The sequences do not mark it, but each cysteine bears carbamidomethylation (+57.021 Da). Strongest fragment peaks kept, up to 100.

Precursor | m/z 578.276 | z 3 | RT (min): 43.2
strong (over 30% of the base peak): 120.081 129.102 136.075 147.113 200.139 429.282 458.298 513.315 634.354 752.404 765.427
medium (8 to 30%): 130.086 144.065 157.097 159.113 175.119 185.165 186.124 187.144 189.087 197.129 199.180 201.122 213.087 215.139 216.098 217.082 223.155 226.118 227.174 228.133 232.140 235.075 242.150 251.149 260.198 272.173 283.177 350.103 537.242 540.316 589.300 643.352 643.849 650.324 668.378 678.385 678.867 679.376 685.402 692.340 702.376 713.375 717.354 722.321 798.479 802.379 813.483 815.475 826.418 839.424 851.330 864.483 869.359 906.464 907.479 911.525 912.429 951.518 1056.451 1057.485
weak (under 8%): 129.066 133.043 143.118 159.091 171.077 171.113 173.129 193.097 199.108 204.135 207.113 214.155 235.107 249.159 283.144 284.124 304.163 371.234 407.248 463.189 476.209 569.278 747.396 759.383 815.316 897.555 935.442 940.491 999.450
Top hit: DTCNKYSVSGYPTLK [90%]
Backbone bonds with an ion: 9 of 14 | Protein match: Protein disulfide-isomerase (A0A7M7G183) | Protein's organism: Nasonia vitripennis | Neutral mass: 1731.806 Da | Order taken from the database: D1-T2, N4-Y6, G10-Y11, P12-T13
Annotated peaks: 147.113 y1, 260.198 y2, 458.298 y4, 678.385 y6, 765.427 y7, 864.483 y8, 951.518 y9, 678.867 y12^2+, 217.082 b2, 869.359 b7, 129.102 y1-H2O, 130.086 y1-NH3, 747.396 y7-H2O, 851.330 b7-H2O, 189.087 a2, 133.043 imm. C(cam), 136.075 imm. Y

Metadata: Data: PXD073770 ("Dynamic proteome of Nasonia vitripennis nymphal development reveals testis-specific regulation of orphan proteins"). Derived from Nasonia vitripennis. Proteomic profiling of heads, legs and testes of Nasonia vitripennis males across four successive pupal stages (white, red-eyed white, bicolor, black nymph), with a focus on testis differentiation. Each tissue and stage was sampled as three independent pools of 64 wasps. The proteins underwent trypsin digestion. Mass spectrometer: Q Exactive HF.